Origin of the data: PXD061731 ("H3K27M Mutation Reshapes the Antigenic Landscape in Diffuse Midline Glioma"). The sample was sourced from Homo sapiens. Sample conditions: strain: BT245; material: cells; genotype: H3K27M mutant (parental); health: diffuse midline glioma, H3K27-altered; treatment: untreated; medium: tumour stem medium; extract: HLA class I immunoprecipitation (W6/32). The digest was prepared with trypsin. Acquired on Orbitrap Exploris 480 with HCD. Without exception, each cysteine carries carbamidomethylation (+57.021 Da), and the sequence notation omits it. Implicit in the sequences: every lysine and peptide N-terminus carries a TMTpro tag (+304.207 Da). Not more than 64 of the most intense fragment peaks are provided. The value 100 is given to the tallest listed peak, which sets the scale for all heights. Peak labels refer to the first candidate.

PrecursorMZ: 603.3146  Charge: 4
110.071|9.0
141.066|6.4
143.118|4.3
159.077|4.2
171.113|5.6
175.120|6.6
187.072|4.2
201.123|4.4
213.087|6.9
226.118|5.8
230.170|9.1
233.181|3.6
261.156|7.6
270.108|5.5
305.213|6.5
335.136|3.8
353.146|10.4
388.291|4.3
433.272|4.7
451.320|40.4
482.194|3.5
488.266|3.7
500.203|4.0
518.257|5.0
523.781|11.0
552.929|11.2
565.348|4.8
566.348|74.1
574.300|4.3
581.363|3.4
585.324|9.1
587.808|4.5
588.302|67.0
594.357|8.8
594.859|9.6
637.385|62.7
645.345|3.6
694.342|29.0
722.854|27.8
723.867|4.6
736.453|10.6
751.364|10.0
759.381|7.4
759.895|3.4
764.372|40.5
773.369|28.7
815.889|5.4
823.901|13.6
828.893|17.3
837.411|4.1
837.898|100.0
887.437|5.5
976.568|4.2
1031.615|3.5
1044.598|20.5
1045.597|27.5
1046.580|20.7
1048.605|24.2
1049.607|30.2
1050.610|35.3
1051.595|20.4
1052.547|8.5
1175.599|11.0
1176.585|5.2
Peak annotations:
451.32: y1 +K
566.35: y2 +D
637.39: y3 +A
736.45: y4 +V
433.27: b1 +Q
488.27: b5²⁺
523.78: b6²⁺ +A
1175.60: b7 +E
588.30: b7²⁺
694.34: b9²⁺ +PD
722.85: b10²⁺ +G
837.90: b12²⁺ +TE
887.44: b13²⁺ +V
764.37: b11-H2O²⁺
828.89: b12-H2O²⁺
141.07: int(GT-H2O)
143.12: int(VA-CO)
159.08: int(GT)
171.11: int(VA)
187.07: int(AD)
213.09: int(PD)
270.11: int(PDG)
500.20: int(PDGTE)
305.21: cleaved tag
1176.59: b7 M+1
Likeliest peptide: QREEQAEPDGTEVADK
Confidence in the match: 0.99
Modifications: only the fixed ones
Elemental formula: C88[13C]14H166N24[15N]4O38
Mass error: +1.0 ppm
Share of listed intensity explained: 58%
Bond coverage: 10 of 15
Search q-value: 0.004
Measured neutral mass: 2409.229 Da